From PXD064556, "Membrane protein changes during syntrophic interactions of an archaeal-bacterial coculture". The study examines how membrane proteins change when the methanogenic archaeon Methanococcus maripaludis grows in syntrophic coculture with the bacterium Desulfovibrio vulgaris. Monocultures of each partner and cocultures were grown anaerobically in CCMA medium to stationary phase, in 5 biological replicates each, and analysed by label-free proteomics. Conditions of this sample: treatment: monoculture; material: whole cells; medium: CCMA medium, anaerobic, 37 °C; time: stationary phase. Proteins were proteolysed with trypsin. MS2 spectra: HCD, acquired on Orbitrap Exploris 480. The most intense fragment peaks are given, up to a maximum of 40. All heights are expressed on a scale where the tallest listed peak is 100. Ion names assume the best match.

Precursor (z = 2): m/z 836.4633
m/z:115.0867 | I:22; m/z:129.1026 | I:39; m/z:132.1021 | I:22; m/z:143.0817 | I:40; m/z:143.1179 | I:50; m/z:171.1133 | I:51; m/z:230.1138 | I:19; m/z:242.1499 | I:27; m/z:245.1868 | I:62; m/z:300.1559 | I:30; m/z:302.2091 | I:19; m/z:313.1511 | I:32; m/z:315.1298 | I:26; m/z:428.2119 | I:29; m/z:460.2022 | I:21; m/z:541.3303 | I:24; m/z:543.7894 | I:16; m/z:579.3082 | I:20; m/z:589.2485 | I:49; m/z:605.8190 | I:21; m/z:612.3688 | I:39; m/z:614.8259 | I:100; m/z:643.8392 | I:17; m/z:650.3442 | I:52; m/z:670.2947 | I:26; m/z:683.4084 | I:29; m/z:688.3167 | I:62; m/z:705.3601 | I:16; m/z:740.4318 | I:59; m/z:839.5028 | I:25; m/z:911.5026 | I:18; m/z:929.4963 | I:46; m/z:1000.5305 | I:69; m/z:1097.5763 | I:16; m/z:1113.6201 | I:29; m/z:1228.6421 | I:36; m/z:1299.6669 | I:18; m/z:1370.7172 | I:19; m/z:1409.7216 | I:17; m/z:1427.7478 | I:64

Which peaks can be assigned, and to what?
* 132.1021 = y1
* 245.1868 = y2
* 302.2091 = y3
* 143.0817 = b2
* 230.1138 = b3
* 460.2022 = b5
* 589.2485 = b6
* 688.3167 = b7
* 929.4963 = b9
* 1000.5305 = b10
* 1113.6201 = b11
* 1228.6421 = b12
* 614.8259 = b12²⁺
* 650.3442 = b13²⁺
* 1370.7172 = b14
* 1427.7478 = b15
* 313.1511 = b4-H2O
* 605.8190 = b12-H2O²⁺
* 1409.7216 = b15-H2O
* 115.0867 = a2
* 143.1179 = int(GL-CO)
* 171.1133 = int(GL)
* 242.1499 = int(AGL)
* 300.1559 = int(ALD)
* 315.1298 = int(DAAG)

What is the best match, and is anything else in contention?
AASTEEVKLALDAAGLL 99%

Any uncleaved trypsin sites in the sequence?
The enzyme failed to cut after K8, giving a count of 1.

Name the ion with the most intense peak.
The peak at m/z 614.8259 is b12²⁺: the first 12 residues (AASTEEVKLALD), charge 2+.

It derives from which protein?
Large ribosomal subunit protein eL14 (rpl14e, Q6LZK2, Methanococcus maripaludis), residues 61 to 77.

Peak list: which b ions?
b2, b3, b5, b6, b7, b9, b10, b11, b12, b13, b14 and b15.